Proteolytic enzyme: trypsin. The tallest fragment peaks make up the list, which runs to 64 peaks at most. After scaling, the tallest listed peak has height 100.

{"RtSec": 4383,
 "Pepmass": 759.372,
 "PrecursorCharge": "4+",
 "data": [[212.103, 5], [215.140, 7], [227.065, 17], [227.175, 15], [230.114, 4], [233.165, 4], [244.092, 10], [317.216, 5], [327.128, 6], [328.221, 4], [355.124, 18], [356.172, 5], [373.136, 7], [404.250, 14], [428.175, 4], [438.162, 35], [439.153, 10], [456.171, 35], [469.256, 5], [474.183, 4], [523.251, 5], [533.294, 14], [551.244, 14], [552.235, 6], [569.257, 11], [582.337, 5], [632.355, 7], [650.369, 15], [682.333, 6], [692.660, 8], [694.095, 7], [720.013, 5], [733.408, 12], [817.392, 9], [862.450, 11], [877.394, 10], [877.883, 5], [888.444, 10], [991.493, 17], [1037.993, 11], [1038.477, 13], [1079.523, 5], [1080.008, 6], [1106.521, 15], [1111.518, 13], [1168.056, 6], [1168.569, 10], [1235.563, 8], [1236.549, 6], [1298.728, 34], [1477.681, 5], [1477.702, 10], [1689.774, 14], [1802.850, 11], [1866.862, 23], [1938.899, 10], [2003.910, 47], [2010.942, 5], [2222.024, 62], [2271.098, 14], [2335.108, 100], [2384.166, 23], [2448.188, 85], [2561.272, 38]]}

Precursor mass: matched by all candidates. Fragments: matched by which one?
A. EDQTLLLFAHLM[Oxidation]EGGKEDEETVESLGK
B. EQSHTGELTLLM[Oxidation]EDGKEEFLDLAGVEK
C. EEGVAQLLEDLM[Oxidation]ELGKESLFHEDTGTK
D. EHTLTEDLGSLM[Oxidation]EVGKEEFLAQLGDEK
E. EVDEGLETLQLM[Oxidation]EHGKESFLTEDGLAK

Answer: A (EDQTLLLFAHLM[Oxidation]EGGKEDEETVESLGK).

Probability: 99%
What each peak is: 212.10 -> internal-QT-H2O, 215.14 -> internal-TL, 227.07 -> b2-H2O, 227.18 -> internal-LL, 230.11 -> internal-QT, 244.09 -> internal-DQ, 317.22 -> y3, 328.22 -> internal-TLL, 355.12 -> b3-H2O, 356.17 -> internal-FAH, 373.14 -> b3, 404.25 -> y4, 456.17 -> b4-H2O, 469.26 -> internal-LFAH, 474.18 -> b4, 533.29 -> y5, 569.26 -> b5-H2O, 632.36 -> y6, 682.33 -> y12^2+, 733.41 -> y7, 862.45 -> y8, 877.39 -> y16^2+, 991.49 -> y9, 1079.52 -> y20-CH4SO^2+, 1106.52 -> y10, 1111.52 -> y20^2+, 1168.06 -> y21^2+, 1235.56 -> y11, 1477.70 -> y14, 1689.77 -> y16-CH4SO, 1866.86 -> y17, 2003.91 -> y18, 2222.02 -> y20, 2271.10 -> y21-CH4SO, 2335.11 -> y21, 2448.19 -> y22, 2561.27 -> y23